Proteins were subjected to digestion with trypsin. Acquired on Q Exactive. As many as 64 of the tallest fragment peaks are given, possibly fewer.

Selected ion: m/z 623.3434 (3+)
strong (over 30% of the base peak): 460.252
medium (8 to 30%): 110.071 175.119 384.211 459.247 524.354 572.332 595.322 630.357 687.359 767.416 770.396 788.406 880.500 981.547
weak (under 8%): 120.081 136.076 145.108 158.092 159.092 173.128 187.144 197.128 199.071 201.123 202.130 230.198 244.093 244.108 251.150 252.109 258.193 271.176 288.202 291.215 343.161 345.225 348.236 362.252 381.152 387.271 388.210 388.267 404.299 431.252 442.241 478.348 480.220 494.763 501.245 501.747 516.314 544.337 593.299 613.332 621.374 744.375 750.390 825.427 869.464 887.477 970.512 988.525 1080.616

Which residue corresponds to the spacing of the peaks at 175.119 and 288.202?
The two peaks differ by 113.083; this matches leucine or isoleucine (L/I), residue mass 113.084.

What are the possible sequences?
(+144.10)-GWALDTVTIHNEVLR (very high)

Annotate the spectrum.
175.119 y1, 288.202 y2, 387.271 y3, 516.314 y4, 630.357 y5, 767.416 y6, 384.211 y6^2+, 880.500 y7, 981.547 y8, 1080.616 y9, 202.130 b1, 388.210 b2, 459.247 b3, 572.332 b4, 687.359 b5, 788.406 b6, 887.477 b7, 988.525 b8, 158.092 y1-17, 271.176 y2-17, 613.332 y5-17, 750.390 y6-17, 770.396 b6-18, 869.464 b7-18, 970.512 b8-18, 431.252 a3, 544.337 a4, 173.128 TV-28 internal, 201.123 TV internal, 244.093 NE internal, 251.150 IH internal, 252.109 HN internal, 343.161 NEV internal, 381.152 HNE internal, 480.220 HNEV internal, 110.071 imm(H), 159.092 imm(W), 145.108 whole tag

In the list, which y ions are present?
y1, y2, y3, y4, y5, y6, y7, y8 and y9.